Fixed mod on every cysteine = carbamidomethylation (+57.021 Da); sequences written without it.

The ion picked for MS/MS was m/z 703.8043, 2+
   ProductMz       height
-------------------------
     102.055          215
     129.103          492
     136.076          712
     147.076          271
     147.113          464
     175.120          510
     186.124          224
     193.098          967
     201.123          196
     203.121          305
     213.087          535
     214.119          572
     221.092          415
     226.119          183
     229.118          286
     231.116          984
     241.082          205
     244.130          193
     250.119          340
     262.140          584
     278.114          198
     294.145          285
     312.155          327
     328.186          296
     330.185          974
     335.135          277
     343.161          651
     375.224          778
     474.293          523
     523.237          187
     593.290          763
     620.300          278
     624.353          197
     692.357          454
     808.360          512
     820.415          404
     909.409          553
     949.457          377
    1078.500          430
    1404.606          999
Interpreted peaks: 147.113 -> y_1; 620.300 -> y_6; 808.360 -> y_8; 909.409 -> y_9; 221.092 -> b_2; 335.135 -> b_3; 129.103 -> y_1-H2O; 244.130 -> y_2-NH3; 193.098 -> a_2; 136.076 -> immonium Y
Likeliest peptide: GYNYTGMGNSTNK
P(correct): 0.99
Mods: none | Chemical formula: C58H87N17O22S | Error: +0.6 ppm | Share of listed intensity explained: 27% | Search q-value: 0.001 | Protein: ATP-dependent RNA helicase A (DHX9, Q08211) | Species: Homo sapiens | Neutral mass: 1405.594 Da

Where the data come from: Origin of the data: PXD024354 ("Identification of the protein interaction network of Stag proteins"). The analysed material came from Homo sapiens. Sample conditions: strain: HCT116 RAD21-mAID-mClover OsTIR1; material: chromatin-bound protein immunoprecipitate. The peptides come from proteins digested with trypsin. These spectra were measured on Q Exactive. Processing: isotope clusters collapsed and converted to charge 1; other peaks left as measured.